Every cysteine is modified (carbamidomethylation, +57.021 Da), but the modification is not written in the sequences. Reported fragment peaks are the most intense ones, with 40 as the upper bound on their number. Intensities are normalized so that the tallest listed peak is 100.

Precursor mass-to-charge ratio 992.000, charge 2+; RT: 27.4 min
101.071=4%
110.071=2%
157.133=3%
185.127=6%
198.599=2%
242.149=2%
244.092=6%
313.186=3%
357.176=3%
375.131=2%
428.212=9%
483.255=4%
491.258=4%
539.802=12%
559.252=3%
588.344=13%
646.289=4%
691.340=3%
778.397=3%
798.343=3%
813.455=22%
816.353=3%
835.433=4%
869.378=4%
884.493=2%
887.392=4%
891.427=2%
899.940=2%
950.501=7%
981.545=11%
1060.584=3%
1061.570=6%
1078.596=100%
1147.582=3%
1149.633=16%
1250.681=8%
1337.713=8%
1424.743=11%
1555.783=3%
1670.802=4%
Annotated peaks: 101.07 [immonium Q]; 157.13 [a2]; 185.13 [b2]; 242.15 [int. LQ]; 244.09 [int. QD]; 313.19 [b3]; 357.18 [int. LQD]; 375.13 [int. QDM]; 428.21 [b4]; 491.26 [int. PPAPQ]; 539.80 [y10 2+]; 559.25 [b5]; 588.34 [y5]; 646.29 [b6]; 778.40 [y15 2+]; 813.46 [y7]; 816.35 [b8-H2O]; 884.49 [y8]; 887.39 [b9-H2O]; 891.43 [y17-NH3 2+]; 899.94 [y17 2+]; 981.55 [y9]; 1060.58 [y10-H2O]; 1061.57 [y10-NH3]; 1078.60 [y10]; 1149.63 [y11]; 1250.68 [y12]; 1337.71 [y13]; 1424.74 [y14]; 1555.78 [y15]; 1670.80 [y16]
First choice: ALQDMSSTAPPAPQPSTRK - 99%
Protein match: Phosphatidylinositol 3,4,5-trisphosphate 5-phosphatase 2 (INPPL1, O15357) | Location: 285-303 | Species: Homo sapiens | Residues whose order the peaks leave open: A1-L2, P13-Q14, P15-K19

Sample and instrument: Sample origin: Homo sapiens. Recorded for this sample: strain: HEK293; material: cells; extract: total proteome; method: SILAC labelling; fraction: 07. Proteins were digested with trypsin. MS/MS fragmentation: HCD.